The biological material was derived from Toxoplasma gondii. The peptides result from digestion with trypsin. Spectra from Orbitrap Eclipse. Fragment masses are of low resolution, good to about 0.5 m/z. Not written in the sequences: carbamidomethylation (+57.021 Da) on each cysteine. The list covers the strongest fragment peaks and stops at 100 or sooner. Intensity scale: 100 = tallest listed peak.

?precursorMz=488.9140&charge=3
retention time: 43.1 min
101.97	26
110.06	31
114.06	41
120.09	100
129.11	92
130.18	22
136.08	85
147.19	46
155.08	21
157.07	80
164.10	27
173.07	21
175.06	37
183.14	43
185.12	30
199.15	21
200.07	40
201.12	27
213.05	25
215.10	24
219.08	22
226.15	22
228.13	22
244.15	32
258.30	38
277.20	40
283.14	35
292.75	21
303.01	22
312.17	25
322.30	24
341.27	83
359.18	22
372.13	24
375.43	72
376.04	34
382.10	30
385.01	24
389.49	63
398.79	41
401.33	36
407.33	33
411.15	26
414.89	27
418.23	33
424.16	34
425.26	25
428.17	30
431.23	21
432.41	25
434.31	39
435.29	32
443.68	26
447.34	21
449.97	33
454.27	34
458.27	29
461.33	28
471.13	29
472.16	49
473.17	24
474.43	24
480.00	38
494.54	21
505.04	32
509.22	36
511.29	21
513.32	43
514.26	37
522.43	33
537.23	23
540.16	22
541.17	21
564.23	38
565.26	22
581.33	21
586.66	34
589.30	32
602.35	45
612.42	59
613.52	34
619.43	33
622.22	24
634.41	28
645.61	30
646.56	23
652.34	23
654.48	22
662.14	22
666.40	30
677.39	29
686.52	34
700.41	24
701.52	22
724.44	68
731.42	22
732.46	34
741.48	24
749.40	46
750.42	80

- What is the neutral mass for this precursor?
  By the relation M = (m/z − 1.00728) × 3, M is 1463.720 Da.

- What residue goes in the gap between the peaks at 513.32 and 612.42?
  The residue mass of valine (V) is 99.07, which matches the gap of 99.10.

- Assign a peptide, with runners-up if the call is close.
  IRENVECEIFR 0.99

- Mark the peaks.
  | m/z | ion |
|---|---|
| 120.09 | F immonium |
| 724.44 | y5 |
| 612.42 | b5 |
| 513.32 | b4 |
| 564.23 | y4 |
| 175.06 | y1 |
| 322.30 | y2 |
| 741.48 | b6 |

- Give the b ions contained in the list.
  b4, b5 and b6.